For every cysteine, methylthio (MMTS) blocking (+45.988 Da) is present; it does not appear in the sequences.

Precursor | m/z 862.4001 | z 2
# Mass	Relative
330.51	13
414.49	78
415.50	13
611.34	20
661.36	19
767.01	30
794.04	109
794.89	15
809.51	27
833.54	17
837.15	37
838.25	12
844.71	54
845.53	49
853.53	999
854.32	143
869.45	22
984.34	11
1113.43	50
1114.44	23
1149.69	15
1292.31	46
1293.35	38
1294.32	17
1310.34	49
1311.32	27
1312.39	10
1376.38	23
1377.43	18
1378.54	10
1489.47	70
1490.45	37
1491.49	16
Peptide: HPLCNEDANGNVPLGK (prob. 90%)
Mods: only the fixed ones
Elemental formula: C71H114N22O24S2
Bond coverage: 6 of 15
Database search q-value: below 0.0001
Measured neutral mass: 1722.786 Da
Residues the ladder does not order: C4-N5, E6-D7, A8-V12, P13-K16
Annotated peaks: y15²⁺ 794.04, b7-H2O 837.15, p-H2O²⁺ 853.53, y9 869.45, y11 1113.43, y11 M+1 1114.44, b12-H2O 1292.31, b12 1310.34, b12 M+1 1311.32, y13 1376.38, y13 M+1 1377.43, y14 1489.47, y14 M+1 1490.45

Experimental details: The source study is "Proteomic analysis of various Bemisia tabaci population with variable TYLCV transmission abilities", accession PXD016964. This sample is of Bemisia tabaci origin. Sample conditions: material: whole adult insects; medium: cotton seedlings. The protease used was trypsin. Instrument | LTQ Orbitrap Velos. Low-resolution MS/MS; allow 0.5 m/z on fragment masses.